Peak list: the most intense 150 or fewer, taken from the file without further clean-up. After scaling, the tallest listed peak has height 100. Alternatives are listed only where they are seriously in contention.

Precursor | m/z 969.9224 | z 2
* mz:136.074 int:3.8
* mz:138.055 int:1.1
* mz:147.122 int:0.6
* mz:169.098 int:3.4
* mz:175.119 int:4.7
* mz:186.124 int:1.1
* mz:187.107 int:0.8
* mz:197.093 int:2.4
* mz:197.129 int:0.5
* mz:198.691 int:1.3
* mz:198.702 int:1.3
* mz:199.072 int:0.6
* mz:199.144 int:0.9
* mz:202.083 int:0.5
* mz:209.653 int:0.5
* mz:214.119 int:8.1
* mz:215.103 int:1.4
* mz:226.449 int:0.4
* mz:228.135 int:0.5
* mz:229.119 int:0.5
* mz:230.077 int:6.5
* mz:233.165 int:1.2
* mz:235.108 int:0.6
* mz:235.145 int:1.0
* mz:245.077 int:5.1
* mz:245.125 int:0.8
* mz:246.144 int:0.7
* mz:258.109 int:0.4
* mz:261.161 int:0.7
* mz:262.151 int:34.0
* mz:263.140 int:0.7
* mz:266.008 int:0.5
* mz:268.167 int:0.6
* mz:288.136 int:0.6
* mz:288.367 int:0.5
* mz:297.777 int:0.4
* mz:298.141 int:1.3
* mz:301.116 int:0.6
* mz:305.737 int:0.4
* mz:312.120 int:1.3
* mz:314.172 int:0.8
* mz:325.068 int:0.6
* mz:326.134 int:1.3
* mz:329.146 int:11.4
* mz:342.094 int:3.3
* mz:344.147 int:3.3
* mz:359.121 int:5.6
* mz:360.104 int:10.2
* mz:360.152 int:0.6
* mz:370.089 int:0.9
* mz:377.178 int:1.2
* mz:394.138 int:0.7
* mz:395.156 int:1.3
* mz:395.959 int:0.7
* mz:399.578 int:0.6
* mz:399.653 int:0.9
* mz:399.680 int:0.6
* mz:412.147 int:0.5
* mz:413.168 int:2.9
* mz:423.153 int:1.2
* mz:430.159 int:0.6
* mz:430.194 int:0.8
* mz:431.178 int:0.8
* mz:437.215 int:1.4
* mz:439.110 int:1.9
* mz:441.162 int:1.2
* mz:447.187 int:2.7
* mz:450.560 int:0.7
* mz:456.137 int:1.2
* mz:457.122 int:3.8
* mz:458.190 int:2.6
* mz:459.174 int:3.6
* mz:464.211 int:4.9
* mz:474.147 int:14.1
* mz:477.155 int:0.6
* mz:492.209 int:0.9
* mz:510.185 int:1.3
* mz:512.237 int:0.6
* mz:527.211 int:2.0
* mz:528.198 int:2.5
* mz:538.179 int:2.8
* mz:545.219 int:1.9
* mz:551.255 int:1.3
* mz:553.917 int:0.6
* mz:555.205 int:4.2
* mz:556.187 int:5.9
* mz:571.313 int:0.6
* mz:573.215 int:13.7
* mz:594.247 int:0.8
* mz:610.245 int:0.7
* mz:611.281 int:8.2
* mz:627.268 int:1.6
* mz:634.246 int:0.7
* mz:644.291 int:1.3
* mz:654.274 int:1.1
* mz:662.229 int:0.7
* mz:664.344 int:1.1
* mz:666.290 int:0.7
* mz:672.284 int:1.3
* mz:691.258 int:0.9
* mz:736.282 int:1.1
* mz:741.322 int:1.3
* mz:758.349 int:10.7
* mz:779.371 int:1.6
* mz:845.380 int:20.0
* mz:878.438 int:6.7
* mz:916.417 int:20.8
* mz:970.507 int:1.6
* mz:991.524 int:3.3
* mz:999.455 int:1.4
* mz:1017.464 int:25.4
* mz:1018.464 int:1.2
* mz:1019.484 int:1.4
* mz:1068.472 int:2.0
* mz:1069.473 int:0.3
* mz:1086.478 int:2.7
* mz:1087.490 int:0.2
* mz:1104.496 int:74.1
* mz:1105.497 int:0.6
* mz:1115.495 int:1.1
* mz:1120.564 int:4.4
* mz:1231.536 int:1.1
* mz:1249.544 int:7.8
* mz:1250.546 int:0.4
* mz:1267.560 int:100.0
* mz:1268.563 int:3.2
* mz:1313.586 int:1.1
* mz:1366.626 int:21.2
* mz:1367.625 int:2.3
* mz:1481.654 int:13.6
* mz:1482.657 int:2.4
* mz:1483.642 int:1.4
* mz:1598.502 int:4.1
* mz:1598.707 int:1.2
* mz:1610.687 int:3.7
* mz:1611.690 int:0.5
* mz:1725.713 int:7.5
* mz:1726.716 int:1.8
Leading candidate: VNDEDVYSTASFFSDSR
Reliability: 99%
Chemical formula: C83H119N21O33
Matched intensity: 84%
Protein match: Putative wd-repeat protein (A0A3Q0KRS2)
Protein positions: 341-357
Residues the ladder does not order: V1-N2
Peak assignments:
* 136.07 = immonium Y
* 175.12 = y1
* 186.12 = a2
* 187.11 = internal DV-CO
* 197.09 = b2-NH3
* 202.08 = internal ND-CO
* 214.12 = b2
* 215.10 = internal DV
* 230.08 = internal ND
* 235.11 = internal SF
* 235.15 = internal VY-CO
* 245.08 = internal DE
* 245.13 = y2-NH3
* 262.15 = y2
* 263.14 = internal VY
* 312.12 = b3-NH3
* 326.13 = internal EDV-H2O
* 329.15 = b3
* 342.09 = internal DED-H2O
* 344.15 = internal EDV
* 359.12 = internal NDE
* 360.10 = internal DED
* 360.15 = y3-NH3
* 377.18 = y3
* 430.19 = a4
* 441.16 = b4-NH3
* 447.19 = y4-NH3
* 458.19 = b4
* 459.17 = internal DEDV
* 464.21 = y4
* 474.15 = internal NDED
* 545.22 = a5
* 555.21 = b5-H2O
* 556.19 = b5-NH3
* 573.22 = b5
* 594.25 = y5-NH3
* 611.28 = y5
* 644.29 = a6
* 654.27 = b6-H2O
* 672.28 = b6
* 758.35 = y6
* 845.38 = y7
* 916.42 = y8
* 999.46 = y9-H2O
* 1017.46 = y9
* 1018.46 = y9 M+1
* 1086.48 = y10-H2O
* 1087.49 = y10-H2O M+1
* 1104.50 = y10
* 1105.50 = y10 M+1
* 1249.54 = y11-H2O
* 1250.55 = y11-H2O M+1
* 1267.56 = y11
* 1268.56 = y11 M+1
* 1366.63 = y12
* 1367.63 = y12 M+1
* 1481.65 = y13
* 1482.66 = y13 M+1
* 1610.69 = y14
* 1611.69 = y14 M+1
* 1725.71 = y15
* 1726.72 = y15 M+1

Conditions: This one is from Schistosoma mansoni. The sample: material: esophageal fragment; time: adult, 45 days after mouse infection. Protein cleavage by trypsin.